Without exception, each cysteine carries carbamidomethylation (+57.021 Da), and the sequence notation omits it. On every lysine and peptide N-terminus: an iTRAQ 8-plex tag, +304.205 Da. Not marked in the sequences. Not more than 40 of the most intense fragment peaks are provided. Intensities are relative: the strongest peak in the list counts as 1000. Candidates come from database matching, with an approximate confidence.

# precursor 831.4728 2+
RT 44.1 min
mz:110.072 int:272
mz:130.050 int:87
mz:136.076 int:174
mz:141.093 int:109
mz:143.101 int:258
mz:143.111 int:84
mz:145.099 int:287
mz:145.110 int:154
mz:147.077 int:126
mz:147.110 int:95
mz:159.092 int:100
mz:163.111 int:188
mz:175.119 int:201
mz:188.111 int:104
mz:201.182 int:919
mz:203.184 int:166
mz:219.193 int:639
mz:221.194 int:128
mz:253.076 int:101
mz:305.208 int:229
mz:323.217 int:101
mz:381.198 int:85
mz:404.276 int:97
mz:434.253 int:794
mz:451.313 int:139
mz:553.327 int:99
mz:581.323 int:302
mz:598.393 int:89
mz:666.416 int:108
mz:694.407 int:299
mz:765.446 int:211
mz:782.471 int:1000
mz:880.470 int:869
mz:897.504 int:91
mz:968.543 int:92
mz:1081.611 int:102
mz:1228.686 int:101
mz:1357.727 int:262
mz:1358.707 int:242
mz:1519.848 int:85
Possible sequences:
- EFLADPSKF, 99%
Backbone bonds with an ion: 6 of 8 | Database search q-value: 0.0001 | Protein's organism: Penaeus vannamei
Matched peaks:
mz:110.072 int:272 unknown
mz:130.050 int:87 unknown
mz:136.076 int:174 unknown
mz:141.093 int:109 unknown
mz:143.101 int:258 unknown
mz:143.111 int:84 unknown
mz:145.099 int:287 unknown
mz:145.110 int:154 unknown
mz:147.077 int:126 unknown
mz:147.110 int:95 unknown
mz:159.092 int:100 unknown
mz:163.111 int:188 unknown
mz:175.119 int:201 unknown
mz:188.111 int:104 unknown
mz:201.182 int:919 unknown
mz:203.184 int:166 unknown
mz:219.193 int:639 unknown
mz:221.194 int:128 unknown
mz:253.076 int:101 unknown
mz:305.208 int:229 unknown
mz:323.217 int:101 unknown
mz:381.198 int:85 unknown
mz:404.276 int:97 unknown
mz:434.253 int:794 b_1
mz:451.313 int:139 unknown
mz:553.327 int:99 a_2
mz:581.323 int:302 b_2
mz:598.393 int:89 y_2
mz:666.416 int:108 a_3
mz:694.407 int:299 b_3
mz:765.446 int:211 b_4
mz:782.471 int:1000 y_4
mz:880.470 int:869 b_5
mz:897.504 int:91 y_5
mz:968.543 int:92 y_6
mz:1081.611 int:102 y_7
mz:1228.686 int:101 y_8
mz:1357.727 int:262 unknown
mz:1358.707 int:242 unknown
mz:1519.848 int:85 unknown

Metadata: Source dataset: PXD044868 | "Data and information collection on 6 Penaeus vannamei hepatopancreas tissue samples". Material from Penaeus vannamei was analysed. The sample: material: hepatopancreas; treatment: white spot syndrome virus infection; time: 12 h post infection. Digest: trypsin. MS instrument: Q Exactive HF.